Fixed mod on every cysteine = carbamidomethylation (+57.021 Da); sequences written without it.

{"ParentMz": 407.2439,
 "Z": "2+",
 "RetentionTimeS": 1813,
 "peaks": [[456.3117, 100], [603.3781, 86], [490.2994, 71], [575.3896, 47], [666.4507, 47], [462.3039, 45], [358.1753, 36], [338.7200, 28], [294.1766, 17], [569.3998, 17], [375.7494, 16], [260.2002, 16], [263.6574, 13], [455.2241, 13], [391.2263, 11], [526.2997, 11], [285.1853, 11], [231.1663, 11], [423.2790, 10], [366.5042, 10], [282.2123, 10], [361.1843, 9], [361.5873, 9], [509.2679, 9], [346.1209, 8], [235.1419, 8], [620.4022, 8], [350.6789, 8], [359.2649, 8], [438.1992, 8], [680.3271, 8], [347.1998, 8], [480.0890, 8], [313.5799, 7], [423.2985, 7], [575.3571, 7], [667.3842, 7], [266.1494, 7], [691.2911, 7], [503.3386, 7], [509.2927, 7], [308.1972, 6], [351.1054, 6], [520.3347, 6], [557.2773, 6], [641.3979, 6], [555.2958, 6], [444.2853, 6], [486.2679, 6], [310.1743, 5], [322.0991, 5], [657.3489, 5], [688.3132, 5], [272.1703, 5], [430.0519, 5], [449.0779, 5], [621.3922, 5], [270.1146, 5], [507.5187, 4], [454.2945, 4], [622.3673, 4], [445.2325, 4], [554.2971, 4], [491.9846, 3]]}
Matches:
1) M[Oxidation]PIPVIK, 99%
Formula: C38H68N8O9S; Error: -12.0 ppm; Explained intensity: 47%; Backbone bonds with an ion: 6 of 6; From protein: Fumarate hydratase, mitochondrial (FH, Q148D3); Protein positions: 88-94; Precursor neutral mass: 812.473 Da; Order not fixed by the main ion series: none
Ion assignments: [(456.3117, "y4"), (603.3781, "b6-CH4SO"), (490.2994, "b5-CH4SO"), (666.4507, "y6"), (358.1753, "b3"), (569.3998, "y5"), (260.2002, "y2"), (455.2241, "b4"), (526.2997, "a5"), (359.2649, "y3"), (667.3842, "b6"), (308.1972, "int(PIP)"), (554.2971, "b5")]

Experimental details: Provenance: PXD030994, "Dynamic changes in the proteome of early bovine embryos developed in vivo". Sample source (organism): Bos taurus. The study follows proteome changes across preimplantation development of bovine embryos produced in vivo in superovulated, inseminated donor cows. Pools of embryos at successive stages (8-12 cell, morula, compact morula, blastocyst in these runs) were compared by label-free spectral counting, with pairwise comparisons between consecutive stages. Embryo pools lysed, reduced, alkylated and Trypsin/LysC digested with PreOmics iST kit; one embryo-equivalent (~300 ng) on Aurora C18 nanoLC column, 120 min gradient, timsTOF Pro DDA-PASEF; spectral counting quantification. enzyme=trypsin. MS used: timsTOF Pro.